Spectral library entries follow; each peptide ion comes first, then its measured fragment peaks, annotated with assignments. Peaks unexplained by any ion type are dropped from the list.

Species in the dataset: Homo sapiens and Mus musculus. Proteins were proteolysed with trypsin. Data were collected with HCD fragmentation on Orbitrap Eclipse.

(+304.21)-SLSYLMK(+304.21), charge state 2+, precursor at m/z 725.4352
136.076 150 Y immonium
305.215 620 intact tag
346.176 75 int(LSY-H2O)
364.187 132 int(LSY)
364.252 204 a1
392.247 854 b1
451.320 903 y1
477.336 217 a2
487.320 97 b2-H2O
505.331 493 b2
564.368 146 a3
574.352 227 b3-H2O
582.361 710 y2
592.363 882 b3
695.445 389 y3
727.431 473 a4
737.416 373 b4-H2O
755.426 999 b4
840.514 230 a5
858.508 223 y4
868.510 955 b5
945.539 275 y5
999.550 281 b6
1058.624 106 y6
Chance of being right: 0.99

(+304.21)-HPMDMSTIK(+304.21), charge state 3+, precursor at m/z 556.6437
201.106 85 int(PM-CO)
221.640 93 b1 2+
229.101 44 int(PM)
270.167 116 b2 2+
305.215 191 intact tag
344.128 342 int(PMD)
393.201 471 b4 2+
414.279 347 a1
442.273 999 b1
451.320 524 y1
493.231 37 b6-H2O 2+
564.404 176 y2
665.451 74 y3
752.483 80 y4
785.393 62 b4
Chance of being right: 0.99

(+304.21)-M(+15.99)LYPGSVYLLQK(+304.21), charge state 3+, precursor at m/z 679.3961
136.076 718 Y immonium
155.082 79 int(PG)
224.103 344 int(PGS-H2O)
242.114 136 int(PGS)
305.215 181 intact tag
451.320 722 y1
452.250 234 b1
501.336 108 b2-CH4SO
561.369 67 y2-H2O
562.353 187 y2-NH3
565.334 484 b2
579.379 360 y2
664.400 246 b3-CH4SO
692.463 271 y3
700.403 120 a3
728.397 999 b3
805.547 73 y4
951.493 281 b6-H2O
969.503 173 b6
1050.561 65 b7-H2O
1068.571 165 b7
Chance of being right: 0.99

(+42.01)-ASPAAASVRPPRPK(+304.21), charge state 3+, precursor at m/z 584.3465
240.134 915 int(PAA)
256.129 506 int(SPA)
280.129 629 b3-H2O
298.140 622 b3
305.215 431 intact tag
311.172 368 int(PAAA)
369.177 757 b4
449.794 370 y5 2+
451.320 461 y1
517.653 744 y12 3+
517.988 860 y12 3+ iso1
548.373 608 y2
647.900 603 y9-NH3 2+
656.413 429 y9 2+
683.418 668 y10-NH3 2+
683.919 718 y10-NH3 2+ iso1
691.931 566 y10 2+
692.433 643 y10 2+ iso1
718.936 586 y11-NH3 2+
719.438 783 y11-NH3 2+ iso1
727.449 692 y11 2+
775.976 807 y12 2+
776.477 999 y12 2+ iso1
898.579 643 y5
Chance of being right: 0.99